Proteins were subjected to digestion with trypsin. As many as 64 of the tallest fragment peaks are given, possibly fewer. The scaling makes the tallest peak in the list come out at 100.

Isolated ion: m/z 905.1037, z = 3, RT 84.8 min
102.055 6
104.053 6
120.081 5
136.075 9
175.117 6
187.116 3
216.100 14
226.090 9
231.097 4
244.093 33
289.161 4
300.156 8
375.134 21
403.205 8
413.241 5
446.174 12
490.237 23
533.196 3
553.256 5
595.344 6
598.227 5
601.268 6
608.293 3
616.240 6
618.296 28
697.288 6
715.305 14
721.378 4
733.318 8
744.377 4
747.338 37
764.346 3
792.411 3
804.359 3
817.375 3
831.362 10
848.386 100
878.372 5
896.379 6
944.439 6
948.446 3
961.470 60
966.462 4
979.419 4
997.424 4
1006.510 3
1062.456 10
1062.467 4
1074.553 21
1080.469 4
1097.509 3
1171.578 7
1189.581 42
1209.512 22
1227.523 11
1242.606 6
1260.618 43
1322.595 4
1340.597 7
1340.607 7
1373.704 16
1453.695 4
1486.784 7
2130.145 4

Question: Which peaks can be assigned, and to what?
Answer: y1 175.117, y2 289.161, y3 403.205, y4 490.237, y5 618.296, y6 747.338, y7 848.386, y8 961.470, y9 1074.553, y10 1189.581, y11 1260.618, y12 1373.704, y13 1486.784, b2 244.093, b3 375.134, b4 446.174, b7 733.318, b8 896.379, b9 997.424, b11 1227.523, b12 1340.607, b13 1453.695, y5-NH3 601.268, y7-NH3 831.362, y8-NH3 944.439, y10-H2O 1171.578, y11-H2O 1242.606, b6-H2O 616.240, b7-H2O 715.305, b8-H2O 878.372, b9-H2O 979.419, b10-H2O 1080.469, b11-H2O 1209.512, b12-H2O 1322.595, a2 216.100, int. TE 231.097, int. LAD 300.156, int. LLAD 413.241, Imm-E 102.055, Imm-M 104.053, Imm-Y 136.075

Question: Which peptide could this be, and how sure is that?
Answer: NEMASTVYTTELLADLITEQSNNR
ID confidence: 99%

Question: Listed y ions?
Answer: y1, y2, y3, y4, y5, y6, y7, y8, y9, y10, y11, y12 and y13.

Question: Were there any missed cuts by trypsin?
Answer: The peptide contains none.

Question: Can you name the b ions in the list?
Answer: b2, b3, b4, b7, b8, b9, b11, b12 and b13.